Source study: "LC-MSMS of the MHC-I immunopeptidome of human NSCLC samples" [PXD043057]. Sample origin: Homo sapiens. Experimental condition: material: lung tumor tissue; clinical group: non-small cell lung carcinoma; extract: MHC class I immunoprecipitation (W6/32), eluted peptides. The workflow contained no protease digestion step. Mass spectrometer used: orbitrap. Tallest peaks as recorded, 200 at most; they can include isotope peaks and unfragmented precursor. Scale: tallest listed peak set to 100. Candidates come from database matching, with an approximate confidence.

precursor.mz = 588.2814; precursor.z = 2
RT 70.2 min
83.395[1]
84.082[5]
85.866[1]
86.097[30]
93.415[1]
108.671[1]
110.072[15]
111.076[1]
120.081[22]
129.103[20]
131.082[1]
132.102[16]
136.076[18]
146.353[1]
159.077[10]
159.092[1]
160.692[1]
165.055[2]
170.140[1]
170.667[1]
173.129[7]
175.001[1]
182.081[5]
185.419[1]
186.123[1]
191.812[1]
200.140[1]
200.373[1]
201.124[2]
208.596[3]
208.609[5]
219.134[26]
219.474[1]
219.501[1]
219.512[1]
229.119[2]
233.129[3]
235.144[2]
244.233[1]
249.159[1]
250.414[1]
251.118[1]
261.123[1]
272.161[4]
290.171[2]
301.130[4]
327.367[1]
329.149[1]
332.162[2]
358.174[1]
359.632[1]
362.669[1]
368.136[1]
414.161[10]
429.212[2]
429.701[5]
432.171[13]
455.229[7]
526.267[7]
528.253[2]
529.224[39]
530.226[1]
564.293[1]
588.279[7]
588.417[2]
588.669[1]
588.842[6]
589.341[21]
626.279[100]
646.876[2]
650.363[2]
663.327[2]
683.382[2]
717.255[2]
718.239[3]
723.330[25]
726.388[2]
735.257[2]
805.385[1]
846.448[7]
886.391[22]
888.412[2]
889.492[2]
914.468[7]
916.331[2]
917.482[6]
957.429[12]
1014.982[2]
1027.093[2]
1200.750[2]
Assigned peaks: 132.102 (y1) | 219.134 (y2) | 290.171 (y3) | 301.130 (b2) | 432.171 (b3) | 529.224 (b4) | 626.279 (b5) | 723.330 (b6) | 886.391 (b7) | 957.429 (b8) | 201.124 (y2-H2O) | 272.161 (y3-H2O) | 726.388 (y7-H2O) | 414.161 (b3-H2O) | 588.279 (parent^2) | 131.082 (internal AS-CO) | 159.077 (internal AS) | 233.129 (internal PY-CO) | 261.123 (internal PY) | 332.162 (internal PYA) | 358.174 (internal PPY) | 429.212 (internal PPYA) | 455.229 (internal PPPY) | 526.267 (internal PPPYA) | 86.097 (immonium L/I) | 110.072 (immonium H) | 136.076 (immonium Y) | 111.076 (immonium H isotope) | 530.226 (b4 isotope)
Candidates, best first:
1) HYMPPPYASL: firm, 99%
Modifications: none
Mass error: +0.1 ppm
Cleavages seen: 8 of 9
Organism: Homo sapiens
Neutral mass: 1174.548 Da